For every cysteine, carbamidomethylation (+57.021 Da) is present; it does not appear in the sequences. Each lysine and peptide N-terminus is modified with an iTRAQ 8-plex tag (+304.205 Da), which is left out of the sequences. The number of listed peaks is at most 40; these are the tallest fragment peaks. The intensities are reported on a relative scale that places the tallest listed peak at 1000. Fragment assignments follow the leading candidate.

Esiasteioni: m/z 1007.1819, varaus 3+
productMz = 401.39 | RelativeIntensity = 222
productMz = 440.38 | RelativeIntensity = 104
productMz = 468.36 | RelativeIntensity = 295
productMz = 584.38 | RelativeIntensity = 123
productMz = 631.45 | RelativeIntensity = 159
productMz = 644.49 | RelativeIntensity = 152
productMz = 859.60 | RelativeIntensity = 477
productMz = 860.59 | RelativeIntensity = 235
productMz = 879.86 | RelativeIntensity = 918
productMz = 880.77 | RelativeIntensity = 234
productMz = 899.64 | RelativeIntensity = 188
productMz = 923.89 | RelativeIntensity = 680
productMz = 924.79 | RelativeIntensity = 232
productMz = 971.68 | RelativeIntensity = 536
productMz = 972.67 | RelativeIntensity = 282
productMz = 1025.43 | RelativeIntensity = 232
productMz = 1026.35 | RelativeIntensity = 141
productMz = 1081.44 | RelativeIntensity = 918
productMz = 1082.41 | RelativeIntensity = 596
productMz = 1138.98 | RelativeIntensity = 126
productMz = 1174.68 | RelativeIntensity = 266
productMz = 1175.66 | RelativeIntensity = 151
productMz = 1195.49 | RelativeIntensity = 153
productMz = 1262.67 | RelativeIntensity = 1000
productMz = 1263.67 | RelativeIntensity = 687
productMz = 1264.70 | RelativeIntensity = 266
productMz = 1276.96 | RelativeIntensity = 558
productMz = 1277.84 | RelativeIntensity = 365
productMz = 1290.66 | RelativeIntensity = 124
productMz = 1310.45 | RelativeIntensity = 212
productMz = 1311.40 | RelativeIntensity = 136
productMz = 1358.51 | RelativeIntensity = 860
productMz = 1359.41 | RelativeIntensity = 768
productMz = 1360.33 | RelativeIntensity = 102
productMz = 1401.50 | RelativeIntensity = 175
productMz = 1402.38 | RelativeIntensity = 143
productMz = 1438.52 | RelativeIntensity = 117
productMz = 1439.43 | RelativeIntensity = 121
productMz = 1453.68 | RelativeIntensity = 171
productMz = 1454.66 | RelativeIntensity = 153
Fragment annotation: y3 +ILR = 401.39, y5 +QD = 644.49, y8 +PTE = 971.68, y10 +YQ = 1262.67, y16^2+ = 923.89, y19^2+ +SLD = 1081.44, y20^2+ +D = 1138.98, y21^2+ +L = 1195.49, y22^2+ +Y = 1276.96, b1 +Y = 468.36, b2 +Y = 631.45, b4 +LD = 859.60, b7 +SLD = 1174.68, b13^2+ = 879.86, b15^2+ +YQ = 1025.43, b20^2+ = 1310.45, a1 = 440.38, b4 13C = 860.59, y8 13C = 972.67, b7 13C = 1175.66, y10 13C = 1263.67
Top hit: YYLDSLDRIGAADYQPTEQDILR (highly likely, 90%)
Backbone bonds with an ion: 9 of 22; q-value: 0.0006; Source protein: Guanine nucleotide-binding protein G(o) subunit alpha (Gnao1, P59215); Precursor neutral mass: 3018.524 Da

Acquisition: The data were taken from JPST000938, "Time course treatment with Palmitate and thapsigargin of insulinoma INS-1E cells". In terms of species, the sample is from Rattus rattus. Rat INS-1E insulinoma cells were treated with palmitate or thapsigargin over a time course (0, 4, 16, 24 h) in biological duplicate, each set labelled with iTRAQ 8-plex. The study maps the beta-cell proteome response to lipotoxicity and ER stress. Sample details: material: INS-1E insulinoma cells; strain: INS-1E. The sample was digested using trypsin. Data were collected with CID fragmentation on LTQ Orbitrap Velos. Fragment m/z values are accurate only to about 0.5.